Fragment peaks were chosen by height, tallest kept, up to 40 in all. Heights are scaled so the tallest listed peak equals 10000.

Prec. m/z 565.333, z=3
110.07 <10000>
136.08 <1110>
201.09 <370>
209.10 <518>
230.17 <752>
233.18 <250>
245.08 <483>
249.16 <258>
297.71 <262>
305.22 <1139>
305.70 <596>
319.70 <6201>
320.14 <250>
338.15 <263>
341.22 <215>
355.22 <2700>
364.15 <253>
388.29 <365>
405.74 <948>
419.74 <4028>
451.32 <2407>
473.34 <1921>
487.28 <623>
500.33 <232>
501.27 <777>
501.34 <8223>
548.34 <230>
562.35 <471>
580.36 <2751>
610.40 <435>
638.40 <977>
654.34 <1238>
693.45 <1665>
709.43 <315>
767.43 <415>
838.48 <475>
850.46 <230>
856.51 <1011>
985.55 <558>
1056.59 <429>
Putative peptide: (+304.21)-PVHAEYLEK(+304.21), probability 0.99
Formula: C66[13C]14H126N14[15N]4O21; Calculated monoisotopic mass: 1692.9696 Da; Share of listed intensity explained: 87%; Bond coverage: 7 of 8; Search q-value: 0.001; Stretches of unproven order: P1-V2
Assigned peaks: 110.07: H immonium, 136.08: Y immonium, 201.09: internal-AE, 209.10: internal-HA, 305.22: intact tag, 319.70: b3 2+, 320.14: internal-HAE-H2O, 338.15: internal-HAE, 355.22: b4 2+, 364.15: internal-AEY, 419.74: b5 2+, 451.32: y1, 473.34: a2, 501.27: b6 2+, 501.34: b2, 562.35: y2-H2O, 580.36: y2, 610.40: a3, 638.40: b3, 693.45: y3, 709.43: b4, 838.48: b5, 856.51: y4, 985.55: y5, 1056.59: y6

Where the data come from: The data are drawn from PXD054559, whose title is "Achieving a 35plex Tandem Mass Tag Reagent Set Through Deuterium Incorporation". The sample analysed here came from Homo sapiens. Sample conditions: material: cells. The digesting enzyme was trypsin. Fragmentation technique: HCD.